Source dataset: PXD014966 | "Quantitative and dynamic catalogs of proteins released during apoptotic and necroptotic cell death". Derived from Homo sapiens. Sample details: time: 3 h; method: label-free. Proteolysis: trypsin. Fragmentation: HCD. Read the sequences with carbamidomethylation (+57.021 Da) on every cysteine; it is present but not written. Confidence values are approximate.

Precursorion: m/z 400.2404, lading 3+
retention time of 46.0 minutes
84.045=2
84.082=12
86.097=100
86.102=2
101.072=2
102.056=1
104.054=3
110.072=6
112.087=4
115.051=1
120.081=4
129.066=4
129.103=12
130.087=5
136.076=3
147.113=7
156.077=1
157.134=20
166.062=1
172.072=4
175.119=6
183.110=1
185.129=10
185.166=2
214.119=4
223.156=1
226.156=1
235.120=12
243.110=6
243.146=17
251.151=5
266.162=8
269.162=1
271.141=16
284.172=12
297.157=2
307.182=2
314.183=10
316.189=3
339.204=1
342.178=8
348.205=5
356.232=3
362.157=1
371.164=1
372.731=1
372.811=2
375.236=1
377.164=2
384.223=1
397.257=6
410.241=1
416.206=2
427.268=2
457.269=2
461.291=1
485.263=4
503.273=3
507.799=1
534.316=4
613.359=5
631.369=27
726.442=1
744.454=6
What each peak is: 147.113: y1 +K, 284.172: y2 +H, 507.799: y8^2, 185.129: b2 +LA, 129.103: y1-H2O, 130.087: y1-NH3, 266.162: y2-H2O, 534.316: y9-H2O^2, 157.134: a2, 101.072: internal AG-CO, 129.066: internal AG, 84.045: E-H2O immonium, 84.082: K-NH3 immonium, 86.097: L/I immonium, 102.056: E immonium, 110.072: H immonium, 112.087: R-NH3 immonium, 120.081: F immonium
Peptide: LAGKELRFHK
Estimated probability: 85%
Other contenders: none found
Chemical formula: C55H91N17O13 | Error: +1.0 ppm | Bonds covered: 3 of 9 | Species: Homo sapiens